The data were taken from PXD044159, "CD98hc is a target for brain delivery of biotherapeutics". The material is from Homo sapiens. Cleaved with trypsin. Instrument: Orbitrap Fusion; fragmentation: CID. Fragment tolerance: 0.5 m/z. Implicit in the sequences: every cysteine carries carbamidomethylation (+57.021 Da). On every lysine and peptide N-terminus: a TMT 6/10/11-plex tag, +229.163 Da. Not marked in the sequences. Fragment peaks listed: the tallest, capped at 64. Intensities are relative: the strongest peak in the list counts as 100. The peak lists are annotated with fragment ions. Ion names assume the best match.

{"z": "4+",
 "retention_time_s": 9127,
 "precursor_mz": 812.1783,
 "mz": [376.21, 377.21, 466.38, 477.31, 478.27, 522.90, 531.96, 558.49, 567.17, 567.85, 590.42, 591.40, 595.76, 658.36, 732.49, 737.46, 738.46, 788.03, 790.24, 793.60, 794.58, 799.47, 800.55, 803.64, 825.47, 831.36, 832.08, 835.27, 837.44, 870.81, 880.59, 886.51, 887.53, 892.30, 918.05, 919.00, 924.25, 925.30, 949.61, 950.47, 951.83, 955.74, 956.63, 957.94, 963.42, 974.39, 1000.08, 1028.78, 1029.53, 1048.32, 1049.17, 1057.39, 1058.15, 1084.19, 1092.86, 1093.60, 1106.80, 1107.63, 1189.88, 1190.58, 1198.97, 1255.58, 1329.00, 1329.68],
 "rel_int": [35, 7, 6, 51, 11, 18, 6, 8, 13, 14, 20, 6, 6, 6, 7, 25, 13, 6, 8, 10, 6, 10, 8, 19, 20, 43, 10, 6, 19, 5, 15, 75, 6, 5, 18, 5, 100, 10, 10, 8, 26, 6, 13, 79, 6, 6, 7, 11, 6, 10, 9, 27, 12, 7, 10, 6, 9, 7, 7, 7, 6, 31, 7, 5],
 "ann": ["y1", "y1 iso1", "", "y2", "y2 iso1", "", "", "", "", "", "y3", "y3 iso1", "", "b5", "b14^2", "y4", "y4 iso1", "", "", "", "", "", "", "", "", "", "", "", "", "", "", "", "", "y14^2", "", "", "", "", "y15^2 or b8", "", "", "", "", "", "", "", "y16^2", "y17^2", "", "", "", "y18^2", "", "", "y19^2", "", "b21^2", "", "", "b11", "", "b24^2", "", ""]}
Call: GNSGLGFSIAGGTDNPHIGDDPSIFITK
Estimated probability: 99%
PTMs: only the fixed ones; Monoisotopic mass: 3244.6770 Da; Error: +2.2 ppm; Explained intensity: 30%; Backbone bonds with an ion: 11 of 27; Protein match: Disks large homolog 4 (DLG4, P78352); Organism: Homo sapiens; Precursor neutral mass: 3244.684 Da; Residues the ladder does not order: G1-L5, G6-I9, T13-D14, N15-D21, P22-I24